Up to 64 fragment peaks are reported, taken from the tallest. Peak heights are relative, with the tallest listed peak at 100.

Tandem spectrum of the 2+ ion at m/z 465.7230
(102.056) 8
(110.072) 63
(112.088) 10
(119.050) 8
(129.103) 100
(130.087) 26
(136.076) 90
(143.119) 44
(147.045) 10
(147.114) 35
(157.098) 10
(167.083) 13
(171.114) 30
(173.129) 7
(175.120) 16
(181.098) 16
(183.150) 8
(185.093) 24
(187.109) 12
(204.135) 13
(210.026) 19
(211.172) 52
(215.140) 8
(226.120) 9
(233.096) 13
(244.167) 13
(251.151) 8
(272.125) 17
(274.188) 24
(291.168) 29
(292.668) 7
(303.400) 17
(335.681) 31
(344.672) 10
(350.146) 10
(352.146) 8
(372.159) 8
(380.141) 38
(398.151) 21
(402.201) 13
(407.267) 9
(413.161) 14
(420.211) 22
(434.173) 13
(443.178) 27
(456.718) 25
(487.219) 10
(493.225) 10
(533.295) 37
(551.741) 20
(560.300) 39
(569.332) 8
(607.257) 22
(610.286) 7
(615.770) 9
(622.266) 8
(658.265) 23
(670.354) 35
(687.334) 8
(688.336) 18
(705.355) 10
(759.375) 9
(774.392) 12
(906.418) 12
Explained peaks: 147.11 is y1; 204.14 is y2; 291.17 is y3; 420.21 is y4; 533.30 is y5; 670.35 is y6; 335.68 is y6^2; 398.15 is b3; 129.10 is y1-H2O; 130.09 is y1-NH3; 187.11 is y2-NH3; 402.20 is y4-H2O; 380.14 is b3-H2O; 493.23 is b4-H2O; 622.27 is b5-H2O; 102.06 is a1; 233.10 is a2; 456.72 is precursor-H2O^2; 110.07 is immonium H
Plausible peptides: {"EMHLESGK": 0.99}
Mods: none
Molecular formula: C38H63N11O14S
Precursor error: +4.1 ppm
Intensity explained: 41%
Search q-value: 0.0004
Observed mass: 929.431 Da

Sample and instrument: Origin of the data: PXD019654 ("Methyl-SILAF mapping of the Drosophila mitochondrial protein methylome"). The sample material stems from Drosophila melanogaster. Proteins were cut into peptides with trypsin. Fragmentation type: HCD.